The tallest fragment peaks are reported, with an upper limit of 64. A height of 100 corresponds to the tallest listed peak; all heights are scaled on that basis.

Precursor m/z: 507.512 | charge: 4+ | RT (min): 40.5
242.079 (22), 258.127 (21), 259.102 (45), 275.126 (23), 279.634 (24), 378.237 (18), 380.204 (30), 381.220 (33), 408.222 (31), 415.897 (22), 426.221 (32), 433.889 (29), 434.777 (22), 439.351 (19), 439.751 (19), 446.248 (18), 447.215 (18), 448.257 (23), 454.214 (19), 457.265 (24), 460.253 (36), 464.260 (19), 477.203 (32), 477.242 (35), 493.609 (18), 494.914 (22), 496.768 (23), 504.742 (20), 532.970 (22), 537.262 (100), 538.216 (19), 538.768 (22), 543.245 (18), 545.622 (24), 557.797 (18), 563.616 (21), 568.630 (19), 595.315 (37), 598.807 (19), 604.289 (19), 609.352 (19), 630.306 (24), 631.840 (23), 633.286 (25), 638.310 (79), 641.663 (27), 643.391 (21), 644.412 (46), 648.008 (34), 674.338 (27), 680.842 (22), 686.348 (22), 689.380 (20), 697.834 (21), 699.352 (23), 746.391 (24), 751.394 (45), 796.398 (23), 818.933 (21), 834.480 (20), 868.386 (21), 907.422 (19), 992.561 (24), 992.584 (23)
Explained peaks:
537.26	y4
638.31	y5
751.39	y6
259.10	b3
426.22	b11+++
408.22	y3
457.27	int LLTE
630.31	b11-NH3++
992.58	y8
242.08	b3-NH3
689.38	y11-H2O++
454.21	b8++
907.42	b8
Peptide: SGNVHHQFQKLLTEFNK
Match probability: 90%
Could also be: none
Modified residues: none; Theoretical neutral mass: 2026.0385 Da; Intensity explained: 29%; Observed mass: 2026.019 Da

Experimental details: Species: Homo sapiens. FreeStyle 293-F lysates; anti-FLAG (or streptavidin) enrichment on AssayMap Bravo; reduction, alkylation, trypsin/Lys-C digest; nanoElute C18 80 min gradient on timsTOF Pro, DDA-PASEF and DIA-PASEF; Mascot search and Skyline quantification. The sample: strain: FreeStyle 293-F; material: cells; treatment: vehicle (DMSO); time: 10 min. Digestion protease: trypsin.